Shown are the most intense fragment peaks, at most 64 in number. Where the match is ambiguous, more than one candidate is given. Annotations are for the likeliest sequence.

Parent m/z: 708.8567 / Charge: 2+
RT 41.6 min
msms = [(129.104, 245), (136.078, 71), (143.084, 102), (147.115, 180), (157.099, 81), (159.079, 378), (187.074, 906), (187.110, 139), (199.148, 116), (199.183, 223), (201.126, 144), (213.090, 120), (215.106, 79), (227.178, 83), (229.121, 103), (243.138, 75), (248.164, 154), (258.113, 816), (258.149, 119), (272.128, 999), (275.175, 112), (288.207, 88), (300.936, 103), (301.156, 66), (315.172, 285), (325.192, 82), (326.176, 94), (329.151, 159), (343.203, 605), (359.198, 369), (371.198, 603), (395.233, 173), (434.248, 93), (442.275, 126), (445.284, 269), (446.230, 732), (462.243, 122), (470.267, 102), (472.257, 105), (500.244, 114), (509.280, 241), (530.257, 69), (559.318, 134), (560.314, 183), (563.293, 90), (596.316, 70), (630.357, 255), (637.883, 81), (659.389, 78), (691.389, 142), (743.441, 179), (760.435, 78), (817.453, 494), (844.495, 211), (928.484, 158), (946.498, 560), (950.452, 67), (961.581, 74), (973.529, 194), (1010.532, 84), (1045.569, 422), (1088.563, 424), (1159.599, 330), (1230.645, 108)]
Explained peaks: y1 +K at 147.115; y3 +PD at 359.198; y4 +S at 446.230; y5 +I at 559.318; y6 +A at 630.357; y7 +L at 743.441; y8 +T at 844.495; y9 +E at 973.529; y10 +D at 1088.563; y11 +A at 1159.599; y12 +A at 1230.645; b2 +DA at 187.074; b3 +A at 258.113; b4 +A at 329.151; y1-H2O at 129.104; a2 at 159.079; a4 at 301.156
Best candidate: DAAADETLAISPDK
Posterior probability: 99%
Modified residues: none | Theoretical neutral mass: 1415.6780 Da | Explained intensity: 40% | Backbone bonds with an ion: 11 of 13 | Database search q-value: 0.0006 | Protein: Linear amide C-N hydrolase (CNY62_12745, A0A1D2LKP9) | Residues: 94-107 | Order not shown by the fragments: D1-A2, P12-D13
Probably co-isolated: VGDVVEGTVDGIQK (2+), giving b2 at 157.099; b3 at 272.128; y2 at 275.175; b4 at 371.198; y4 at 445.284; b5 at 470.267; y5 at 560.314; y7 at 760.435; y8 at 817.453; y9 at 946.498; y10 at 1045.569

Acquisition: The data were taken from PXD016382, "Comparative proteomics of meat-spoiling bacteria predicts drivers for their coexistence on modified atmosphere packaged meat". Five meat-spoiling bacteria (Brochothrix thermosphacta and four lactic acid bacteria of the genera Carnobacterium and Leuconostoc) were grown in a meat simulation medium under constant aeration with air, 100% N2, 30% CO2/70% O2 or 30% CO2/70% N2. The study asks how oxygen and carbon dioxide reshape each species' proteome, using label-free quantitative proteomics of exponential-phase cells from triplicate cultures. Recorded for this sample: material: bacterial cells; medium: meat simulation medium; time: exponential growth phase. Proteolysis: trypsin. Mass spectrometer Q Exactive HF-X, fragmentation HCD.